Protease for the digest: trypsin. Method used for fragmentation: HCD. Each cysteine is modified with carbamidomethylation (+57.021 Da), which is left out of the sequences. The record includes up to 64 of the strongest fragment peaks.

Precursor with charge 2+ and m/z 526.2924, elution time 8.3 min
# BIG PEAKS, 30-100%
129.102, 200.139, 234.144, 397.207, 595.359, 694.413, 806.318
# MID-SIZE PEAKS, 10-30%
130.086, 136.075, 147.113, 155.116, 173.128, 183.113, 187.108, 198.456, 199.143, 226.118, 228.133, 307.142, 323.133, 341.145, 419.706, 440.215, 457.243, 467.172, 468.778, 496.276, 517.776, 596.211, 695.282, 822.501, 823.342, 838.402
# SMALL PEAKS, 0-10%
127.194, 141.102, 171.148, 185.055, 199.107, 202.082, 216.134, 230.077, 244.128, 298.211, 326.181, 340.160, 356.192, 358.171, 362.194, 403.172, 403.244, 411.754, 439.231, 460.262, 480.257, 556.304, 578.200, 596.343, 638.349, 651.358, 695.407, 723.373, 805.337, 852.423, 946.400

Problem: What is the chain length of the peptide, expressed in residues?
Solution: Residue count: 9.

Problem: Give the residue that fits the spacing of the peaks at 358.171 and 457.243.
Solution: That is a gap of 99.072, so it matches valine (V) (residue mass 99.068).

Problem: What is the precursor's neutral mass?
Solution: 1050.570 Da = 2 × (m/z − 1.00728).

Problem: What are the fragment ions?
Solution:
ion	m/z
y1 +K	147.113
y2 +S	234.144
y3 +Y	397.207
y4 +V	496.276
y6 +VV	694.413
y7 +K	822.501
y7^2	411.754
y8^2 +N	468.778
b2 +DN	230.077
b3 +K	358.171
b4 +V	457.243
b5 +V	556.304
y1-18	129.102
y1-17	130.086
y2-18	216.134
y7-17^2	403.244
y8-17^2	460.262
b3-18	340.160
b3-17	341.145
b4-18	439.231
b4-17	440.215
b6-17	638.349
a2	202.082
precursor-17^2	517.776
internal VVV	298.211
imm Y	136.075

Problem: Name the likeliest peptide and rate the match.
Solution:
1. DNKVVVYSK (prob. 99%)

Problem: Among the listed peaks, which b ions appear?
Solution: b2, b3, b4 and b5.

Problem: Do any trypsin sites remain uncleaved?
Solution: 1 in total, after K3.

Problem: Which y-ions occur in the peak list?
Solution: y1, y2, y3, y4, y6, y7 and y8.